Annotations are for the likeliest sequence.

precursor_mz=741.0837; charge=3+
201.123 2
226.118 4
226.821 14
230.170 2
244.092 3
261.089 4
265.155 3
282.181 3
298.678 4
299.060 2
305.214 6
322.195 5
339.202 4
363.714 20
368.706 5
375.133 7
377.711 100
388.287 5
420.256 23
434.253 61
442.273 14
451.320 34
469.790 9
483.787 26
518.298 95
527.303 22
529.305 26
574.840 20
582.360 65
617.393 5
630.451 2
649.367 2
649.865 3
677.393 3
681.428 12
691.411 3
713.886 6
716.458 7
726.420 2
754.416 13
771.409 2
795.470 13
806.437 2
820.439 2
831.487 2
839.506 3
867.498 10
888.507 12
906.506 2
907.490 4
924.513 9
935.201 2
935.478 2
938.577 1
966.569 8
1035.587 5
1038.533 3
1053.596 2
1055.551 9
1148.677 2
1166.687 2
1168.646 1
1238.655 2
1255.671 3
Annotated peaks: {"201.123": "int. SI", "226.118": "int. PQ", "244.092": "int. EN", "261.089": "int. ME", "265.155": "b2^2", "305.214": "whole tag", "339.202": "int. PQL", "368.706": "b4-18^2", "375.133": "int. MEN", "377.711": "b4^2", "434.253": "b5^2", "442.273": "b1", "451.320": "y1", "483.787": "b6^2", "518.298": "b7-18^2", "527.303": "b7^2", "529.305": "b2", "574.840": "b8-18^2", "582.360": "y2", "649.367": "b9^2", "649.865": "b9^2 iso1", "681.428": "y3", "713.886": "b10^2", "726.420": "a4", "754.416": "b4", "795.470": "y4", "820.439": "b12^2", "839.506": "a5", "867.498": "b5", "906.506": "y5-18", "907.490": "y5-17", "924.513": "y5", "938.577": "a6", "966.569": "b6", "1035.587": "b7-18", "1038.533": "y6-17", "1053.596": "b7", "1055.551": "y6", "1148.677": "b8-18", "1166.687": "b8", "1168.646": "y7", "1255.671": "y8"}
Peptide call: [TMTpro]-HSPQLVSIMENVMK[TMTpro]
Assignment confidence: 99%
PTMs: a TMTpro tag on the N-terminus and a TMTpro tag on K14
Intensity explained: 83%
Cleavages seen: 12 of 13
From protein: DNA polymerase I (polA, Q6MPP6)
Protein positions: 831-844
Measured neutral mass: 2220.229 Da
Order not shown by the fragments: P3-Q4

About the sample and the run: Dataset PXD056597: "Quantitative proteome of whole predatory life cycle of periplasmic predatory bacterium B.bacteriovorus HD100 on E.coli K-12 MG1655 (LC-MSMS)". Sample from Bdellovibrio bacteriovorus HD100. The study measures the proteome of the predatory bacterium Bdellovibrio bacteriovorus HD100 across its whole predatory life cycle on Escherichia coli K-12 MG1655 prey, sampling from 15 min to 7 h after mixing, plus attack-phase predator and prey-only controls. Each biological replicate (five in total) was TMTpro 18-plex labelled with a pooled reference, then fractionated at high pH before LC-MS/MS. The sample: strain: HD100 and K-12 MG1655; material: cell pellet; genotype: wild type; medium: Ca/HEPES buffer. The protease used was trypsin. Note that the instrument was Orbitrap Fusion Lumos.